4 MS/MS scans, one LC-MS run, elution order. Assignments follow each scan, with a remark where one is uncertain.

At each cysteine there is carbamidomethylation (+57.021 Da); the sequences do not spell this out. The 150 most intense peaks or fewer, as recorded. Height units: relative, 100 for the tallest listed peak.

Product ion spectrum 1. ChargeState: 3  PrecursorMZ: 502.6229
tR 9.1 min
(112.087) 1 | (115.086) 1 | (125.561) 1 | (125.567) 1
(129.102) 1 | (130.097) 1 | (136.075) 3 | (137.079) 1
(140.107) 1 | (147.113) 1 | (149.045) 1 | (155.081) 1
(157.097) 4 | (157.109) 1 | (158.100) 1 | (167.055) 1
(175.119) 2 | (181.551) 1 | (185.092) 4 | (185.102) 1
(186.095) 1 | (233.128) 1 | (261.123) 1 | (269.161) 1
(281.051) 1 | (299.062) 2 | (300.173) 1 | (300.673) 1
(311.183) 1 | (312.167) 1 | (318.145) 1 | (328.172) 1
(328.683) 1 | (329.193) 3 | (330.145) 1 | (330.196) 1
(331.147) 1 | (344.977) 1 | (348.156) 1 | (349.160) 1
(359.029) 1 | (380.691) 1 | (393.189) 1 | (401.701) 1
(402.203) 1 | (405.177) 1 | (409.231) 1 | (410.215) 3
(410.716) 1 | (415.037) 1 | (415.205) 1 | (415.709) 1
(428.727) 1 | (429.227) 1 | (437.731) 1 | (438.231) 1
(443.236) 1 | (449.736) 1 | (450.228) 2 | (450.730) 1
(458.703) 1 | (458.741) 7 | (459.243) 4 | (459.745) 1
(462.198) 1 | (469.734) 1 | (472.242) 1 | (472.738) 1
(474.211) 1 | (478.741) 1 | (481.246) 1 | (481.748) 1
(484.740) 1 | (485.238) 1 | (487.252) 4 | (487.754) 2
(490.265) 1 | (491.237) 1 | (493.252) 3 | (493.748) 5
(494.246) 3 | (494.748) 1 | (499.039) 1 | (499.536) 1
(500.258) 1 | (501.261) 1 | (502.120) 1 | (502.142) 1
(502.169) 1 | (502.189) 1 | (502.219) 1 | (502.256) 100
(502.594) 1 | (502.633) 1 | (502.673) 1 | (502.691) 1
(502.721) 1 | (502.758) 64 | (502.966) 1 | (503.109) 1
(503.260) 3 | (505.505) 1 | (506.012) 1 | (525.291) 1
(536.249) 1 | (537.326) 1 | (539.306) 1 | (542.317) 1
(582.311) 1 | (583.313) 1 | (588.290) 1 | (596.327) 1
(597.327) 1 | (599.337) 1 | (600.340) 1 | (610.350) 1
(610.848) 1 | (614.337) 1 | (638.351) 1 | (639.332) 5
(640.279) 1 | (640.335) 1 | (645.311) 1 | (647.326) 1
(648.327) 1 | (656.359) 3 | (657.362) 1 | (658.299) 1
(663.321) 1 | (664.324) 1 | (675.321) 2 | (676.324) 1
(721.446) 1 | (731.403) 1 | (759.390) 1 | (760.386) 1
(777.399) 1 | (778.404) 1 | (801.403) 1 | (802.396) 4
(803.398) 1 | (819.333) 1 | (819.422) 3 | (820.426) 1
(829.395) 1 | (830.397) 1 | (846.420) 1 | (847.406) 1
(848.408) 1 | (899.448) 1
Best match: no reliable match

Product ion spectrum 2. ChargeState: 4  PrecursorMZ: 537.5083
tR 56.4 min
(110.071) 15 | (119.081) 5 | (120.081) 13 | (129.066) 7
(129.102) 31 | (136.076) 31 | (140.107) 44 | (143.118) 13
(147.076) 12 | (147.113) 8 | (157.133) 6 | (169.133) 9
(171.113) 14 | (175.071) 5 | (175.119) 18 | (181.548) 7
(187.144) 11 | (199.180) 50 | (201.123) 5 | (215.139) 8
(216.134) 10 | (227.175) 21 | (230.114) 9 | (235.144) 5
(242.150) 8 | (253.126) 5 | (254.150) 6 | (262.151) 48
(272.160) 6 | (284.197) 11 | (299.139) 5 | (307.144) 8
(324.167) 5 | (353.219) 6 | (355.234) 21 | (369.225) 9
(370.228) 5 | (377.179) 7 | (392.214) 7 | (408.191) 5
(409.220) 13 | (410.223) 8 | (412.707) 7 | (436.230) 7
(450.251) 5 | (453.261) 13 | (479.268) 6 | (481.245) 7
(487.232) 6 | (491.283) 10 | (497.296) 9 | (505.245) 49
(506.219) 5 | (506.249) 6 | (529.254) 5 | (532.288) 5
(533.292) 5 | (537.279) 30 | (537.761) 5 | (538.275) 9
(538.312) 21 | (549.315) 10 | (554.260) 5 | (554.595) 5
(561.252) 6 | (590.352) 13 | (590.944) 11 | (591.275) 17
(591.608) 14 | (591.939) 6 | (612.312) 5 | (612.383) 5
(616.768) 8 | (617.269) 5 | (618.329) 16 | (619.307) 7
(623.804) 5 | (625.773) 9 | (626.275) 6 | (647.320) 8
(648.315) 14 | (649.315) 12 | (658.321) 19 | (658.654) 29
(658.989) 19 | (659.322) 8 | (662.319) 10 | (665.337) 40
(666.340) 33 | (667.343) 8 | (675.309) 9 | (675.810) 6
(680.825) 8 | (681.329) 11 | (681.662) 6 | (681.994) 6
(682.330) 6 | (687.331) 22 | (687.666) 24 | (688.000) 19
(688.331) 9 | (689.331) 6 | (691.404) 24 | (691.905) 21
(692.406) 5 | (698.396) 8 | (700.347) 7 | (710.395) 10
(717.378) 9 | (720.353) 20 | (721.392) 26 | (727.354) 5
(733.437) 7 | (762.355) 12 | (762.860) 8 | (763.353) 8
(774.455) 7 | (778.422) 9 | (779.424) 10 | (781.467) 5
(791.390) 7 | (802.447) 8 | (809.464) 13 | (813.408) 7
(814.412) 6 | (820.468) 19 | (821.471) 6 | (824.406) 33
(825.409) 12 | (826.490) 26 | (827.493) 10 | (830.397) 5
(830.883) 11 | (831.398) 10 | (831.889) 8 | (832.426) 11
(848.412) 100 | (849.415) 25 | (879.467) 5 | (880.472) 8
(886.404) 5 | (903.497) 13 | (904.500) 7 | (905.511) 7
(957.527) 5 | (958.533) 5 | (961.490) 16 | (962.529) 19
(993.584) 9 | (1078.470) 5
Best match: SSK(prop)QHYNCEHSK(prop)INFR, probability 75%; alternatively something else, probability 25%
Annotation: y1 (175.119), y3 (436.230), y4 (549.315), y5 (733.437), y6 (820.468), y7 (957.527), y7++ (479.268), y9++ (623.804), y10++ (680.825), y11++ (762.355), y12++ (830.883), y12+++ (554.260), y14+++ (658.321), y15+++ (687.331), b2 (175.071), y4-NH3 (532.288), y13-NH3++ (886.404), a2 (147.076), imm(H) (110.071), imm(F) (120.081), imm(Y) (136.076), y12+++ iso1 (554.595), y14+++ iso1 (658.654), y14+++ iso2 (658.989), y14+++ iso3 (659.322), y10++ iso1 (681.329), y15+++ iso1 (687.666), y15+++ iso2 (688.000), y15+++ iso3 (688.331), y11++ iso1 (762.860), y6 iso1 (821.471), y7 iso1 (958.533)

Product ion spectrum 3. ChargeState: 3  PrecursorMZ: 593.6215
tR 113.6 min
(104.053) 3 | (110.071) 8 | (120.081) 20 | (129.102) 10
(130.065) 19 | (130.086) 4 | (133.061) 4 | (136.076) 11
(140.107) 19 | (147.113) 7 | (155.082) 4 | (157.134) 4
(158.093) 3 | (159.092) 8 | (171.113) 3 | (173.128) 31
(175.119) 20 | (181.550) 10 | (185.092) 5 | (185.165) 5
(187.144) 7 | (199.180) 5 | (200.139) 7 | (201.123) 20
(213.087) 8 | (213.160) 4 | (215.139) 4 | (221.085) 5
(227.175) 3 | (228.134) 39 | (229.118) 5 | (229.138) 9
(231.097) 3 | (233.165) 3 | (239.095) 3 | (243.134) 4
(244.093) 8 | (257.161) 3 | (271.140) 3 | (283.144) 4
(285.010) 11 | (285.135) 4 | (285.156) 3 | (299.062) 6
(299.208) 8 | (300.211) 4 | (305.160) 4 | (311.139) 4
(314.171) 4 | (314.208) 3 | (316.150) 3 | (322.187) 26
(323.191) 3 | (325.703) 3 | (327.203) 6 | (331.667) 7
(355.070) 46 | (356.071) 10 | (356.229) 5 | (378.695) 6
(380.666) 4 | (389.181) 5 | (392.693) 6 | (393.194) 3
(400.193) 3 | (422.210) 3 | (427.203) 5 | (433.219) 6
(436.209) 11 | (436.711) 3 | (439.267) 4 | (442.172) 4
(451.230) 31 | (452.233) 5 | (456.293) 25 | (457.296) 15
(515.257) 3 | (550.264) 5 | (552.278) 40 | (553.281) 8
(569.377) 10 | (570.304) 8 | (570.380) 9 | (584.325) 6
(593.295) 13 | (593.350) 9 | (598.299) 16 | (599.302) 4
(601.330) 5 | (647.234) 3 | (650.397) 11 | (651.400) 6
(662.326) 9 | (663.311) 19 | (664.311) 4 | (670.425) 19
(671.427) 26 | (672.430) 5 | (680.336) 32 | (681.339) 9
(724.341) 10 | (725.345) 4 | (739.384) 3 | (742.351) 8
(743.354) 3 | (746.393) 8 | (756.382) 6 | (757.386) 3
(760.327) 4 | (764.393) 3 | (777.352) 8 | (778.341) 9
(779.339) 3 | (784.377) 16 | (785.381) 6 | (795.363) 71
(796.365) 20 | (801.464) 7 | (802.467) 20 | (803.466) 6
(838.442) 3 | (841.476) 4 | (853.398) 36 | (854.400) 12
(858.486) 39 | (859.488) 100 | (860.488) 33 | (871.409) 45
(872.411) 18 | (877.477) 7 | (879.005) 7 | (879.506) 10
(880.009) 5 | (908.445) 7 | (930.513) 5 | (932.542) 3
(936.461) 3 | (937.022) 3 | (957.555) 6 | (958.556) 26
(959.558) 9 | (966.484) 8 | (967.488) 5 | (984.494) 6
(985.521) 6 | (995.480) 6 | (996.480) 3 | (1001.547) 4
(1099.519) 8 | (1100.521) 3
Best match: K(prop)EHFWSIDQTEFR, probability 90%
Organism: Homo sapiens | Order not fixed by the main ion series: K1-E2, T10-E11
Annotation: y1 (175.119), y2 (322.187), y4 (552.278), y5 (680.336), y6 (795.363), y7 (908.445), y8 (995.480), b2 (314.171), b3 (451.230), b4 (598.299), b5 (784.377), b5++ (392.693), b6 (871.409), b6++ (436.209), b7 (984.494), b8 (1099.519), b8++ (550.264), y1-NH3 (158.093), y2-NH3 (305.160), y5-H2O (662.326), y5-NH3 (663.311), y5-H2O++ (331.667), y6-H2O (777.352), y6-NH3 (778.341), y6-H2O++ (389.181), y11-H2O++ (724.341), b3-H2O (433.219), b6-H2O (853.398), b6-H2O++ (427.203), b7-H2O (966.484), a1 (157.134), a4 (570.304), a5 (756.382), internal-SI-CO (173.128), internal-SI (201.123), internal-TE-H2O (213.087), internal-ID (229.118), internal-TE (231.097), internal-DQ (244.093), internal-HF (285.135), internal-SID (316.150), imm(H) (110.071), imm(F) (120.081), imm(W) (159.092), y2 iso1 (323.191), b5++ iso1 (393.194), b6++ iso1 (436.711), b3 iso1 (452.233), y4 iso1 (553.281), b4 iso1 (599.302), y5-NH3 iso1 (664.311), y5 iso1 (681.339), a5 iso1 (757.386), y6-NH3 iso1 (779.339), b5 iso1 (785.381), y6 iso1 (796.365), b6-H2O iso1 (854.400), b6 iso1 (872.411), b7-H2O iso1 (967.488), y8 iso1 (996.480), b8 iso1 (1100.521)

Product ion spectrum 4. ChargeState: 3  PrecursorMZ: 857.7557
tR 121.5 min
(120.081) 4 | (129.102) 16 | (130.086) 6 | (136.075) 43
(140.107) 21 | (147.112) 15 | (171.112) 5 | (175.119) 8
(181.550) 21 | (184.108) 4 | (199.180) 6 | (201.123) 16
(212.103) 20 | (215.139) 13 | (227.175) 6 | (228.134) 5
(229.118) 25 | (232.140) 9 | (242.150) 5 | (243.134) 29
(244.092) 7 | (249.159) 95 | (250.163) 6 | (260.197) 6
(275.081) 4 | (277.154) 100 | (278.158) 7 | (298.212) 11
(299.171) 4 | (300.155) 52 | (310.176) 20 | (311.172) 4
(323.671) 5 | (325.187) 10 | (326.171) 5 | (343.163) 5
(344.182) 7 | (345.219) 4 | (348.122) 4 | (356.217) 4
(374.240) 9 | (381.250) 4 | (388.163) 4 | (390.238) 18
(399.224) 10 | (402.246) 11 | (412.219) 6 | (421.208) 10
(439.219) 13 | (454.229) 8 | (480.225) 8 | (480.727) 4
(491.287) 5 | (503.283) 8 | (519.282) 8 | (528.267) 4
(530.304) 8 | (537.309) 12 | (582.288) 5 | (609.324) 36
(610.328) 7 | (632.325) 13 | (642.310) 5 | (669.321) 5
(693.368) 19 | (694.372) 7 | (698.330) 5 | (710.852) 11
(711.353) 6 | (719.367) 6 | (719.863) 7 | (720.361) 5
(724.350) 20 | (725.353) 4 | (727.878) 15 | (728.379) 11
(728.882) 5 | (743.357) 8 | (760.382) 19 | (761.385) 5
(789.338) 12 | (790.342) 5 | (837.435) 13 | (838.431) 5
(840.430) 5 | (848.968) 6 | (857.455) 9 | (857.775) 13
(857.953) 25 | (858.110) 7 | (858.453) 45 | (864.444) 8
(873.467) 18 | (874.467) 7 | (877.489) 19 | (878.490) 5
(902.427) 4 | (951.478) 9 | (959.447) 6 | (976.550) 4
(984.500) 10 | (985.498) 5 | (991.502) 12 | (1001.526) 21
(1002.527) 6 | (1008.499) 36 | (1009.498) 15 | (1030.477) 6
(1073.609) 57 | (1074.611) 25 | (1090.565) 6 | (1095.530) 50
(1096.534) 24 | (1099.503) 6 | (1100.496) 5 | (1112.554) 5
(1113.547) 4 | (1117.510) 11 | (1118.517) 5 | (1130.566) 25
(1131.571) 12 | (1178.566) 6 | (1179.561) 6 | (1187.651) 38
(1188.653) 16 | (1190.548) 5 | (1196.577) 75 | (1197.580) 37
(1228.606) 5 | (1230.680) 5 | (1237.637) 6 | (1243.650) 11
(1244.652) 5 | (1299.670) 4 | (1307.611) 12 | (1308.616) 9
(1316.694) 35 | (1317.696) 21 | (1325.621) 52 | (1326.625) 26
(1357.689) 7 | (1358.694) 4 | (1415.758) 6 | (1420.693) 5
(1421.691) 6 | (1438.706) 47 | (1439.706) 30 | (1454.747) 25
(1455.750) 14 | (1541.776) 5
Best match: LK(prop)NCGCLGASPNLEQLQEENLK, probability 90%
Organism: Homo sapiens | Order not fixed by the main ion series: L1-K2, N3-C6
Annotation: y1 (147.112), y2 (260.197), y3 (374.240), y4 (503.283), y5 (632.325), y6 (760.382), y7 (873.467), y8 (1001.526), y9 (1130.566), y10 (1243.650), y11 (1357.689), y12 (1454.747), y12++ (727.878), y13 (1541.776), b2 (298.212), b6 (789.338), b7 (902.427), b8 (959.447), b8++ (480.225), b9 (1030.477), b10 (1117.510), y1-H2O (129.102), y1-NH3 (130.086), y6-NH3 (743.357), y8-NH3 (984.500), y9-H2O (1112.554), y12-NH3++ (719.367), internal-LGA (242.150), internal-PNL (325.187), internal-GCLG (388.163), internal-SPNL (412.219), internal-PNLE (454.229), internal-PNLEQ (582.288), b8++ iso1 (480.727), y12-NH3++ iso1 (719.863), y12-NH3++ iso2 (720.361), y12++ iso1 (728.379), y12++ iso2 (728.882), y6 iso1 (761.385), b6 iso1 (790.342), y7 iso1 (874.467), y8-NH3 iso1 (985.498), y8 iso1 (1002.527), b10 iso1 (1118.517), y9 iso1 (1131.571), y10 iso1 (1244.652), y11 iso1 (1358.694), y12 iso1 (1455.750)

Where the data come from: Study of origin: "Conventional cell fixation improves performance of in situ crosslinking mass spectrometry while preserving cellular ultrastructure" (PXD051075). Species listed for the study: Escherichia coli and Homo sapiens. The sample: strain: A549; material: cells; treatment: 4% formaldehyde fixation; dose: 1 mM labeling reagent; time: 30 min labeling; medium: Ham's F-12K with 10% FBS. The protease here was trypsin. Spectra were recorded on Orbitrap Eclipse using HCD fragmentation.